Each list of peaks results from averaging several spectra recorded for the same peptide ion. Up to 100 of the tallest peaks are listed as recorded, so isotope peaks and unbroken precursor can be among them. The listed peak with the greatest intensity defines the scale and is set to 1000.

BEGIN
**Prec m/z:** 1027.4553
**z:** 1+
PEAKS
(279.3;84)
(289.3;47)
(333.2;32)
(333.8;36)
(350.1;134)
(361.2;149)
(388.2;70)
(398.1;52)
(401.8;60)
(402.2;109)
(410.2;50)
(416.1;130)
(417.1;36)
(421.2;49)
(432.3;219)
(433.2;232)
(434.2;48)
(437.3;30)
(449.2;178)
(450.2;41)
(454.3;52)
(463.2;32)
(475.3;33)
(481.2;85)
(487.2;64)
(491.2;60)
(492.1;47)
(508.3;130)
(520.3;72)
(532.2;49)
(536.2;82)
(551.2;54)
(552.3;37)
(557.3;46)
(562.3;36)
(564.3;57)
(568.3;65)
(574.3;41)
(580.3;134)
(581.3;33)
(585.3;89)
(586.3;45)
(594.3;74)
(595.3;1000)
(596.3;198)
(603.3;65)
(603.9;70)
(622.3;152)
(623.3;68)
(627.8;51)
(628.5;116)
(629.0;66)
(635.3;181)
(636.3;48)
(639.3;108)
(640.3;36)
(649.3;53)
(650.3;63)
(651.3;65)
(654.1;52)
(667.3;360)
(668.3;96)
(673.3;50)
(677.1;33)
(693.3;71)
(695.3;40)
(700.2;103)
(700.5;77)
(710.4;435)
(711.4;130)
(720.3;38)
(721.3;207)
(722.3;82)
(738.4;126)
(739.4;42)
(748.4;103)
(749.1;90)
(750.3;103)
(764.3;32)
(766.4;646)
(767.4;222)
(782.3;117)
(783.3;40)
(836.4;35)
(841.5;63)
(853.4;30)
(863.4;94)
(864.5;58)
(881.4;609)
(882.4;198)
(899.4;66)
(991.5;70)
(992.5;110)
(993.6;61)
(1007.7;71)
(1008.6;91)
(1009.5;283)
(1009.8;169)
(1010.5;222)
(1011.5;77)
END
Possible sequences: {"WMDYAVDK": 0.99}
PTMs: none
Backbone bonds with an ion: 6 of 7
Protein: Molybdate-binding protein ModA (modA, P37329)
Position in protein: 86-93
Order taken from the database: W1-M2
Interpreted peaks: 361.2 y3, 432.3 y4, 595.3 y5, 710.4 y6, 433.2 b3, 667.3 b5, 766.4 b6, 881.4 b7, 748.4 b6-H2O, 863.4 b7-H2O, 639.3 a5, 738.4 a6, 1009.5 p-H2O, 434.2 b3 isotope, 668.3 b5 isotope, 711.4 y6 isotope, 767.4 b6 isotope, 864.5 b7-H2O isotope, 882.4 b7 isotope

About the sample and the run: The sample was prepared from Escherichia coli. The fragmentation method was CID. Fragment tolerance: 0.5 m/z.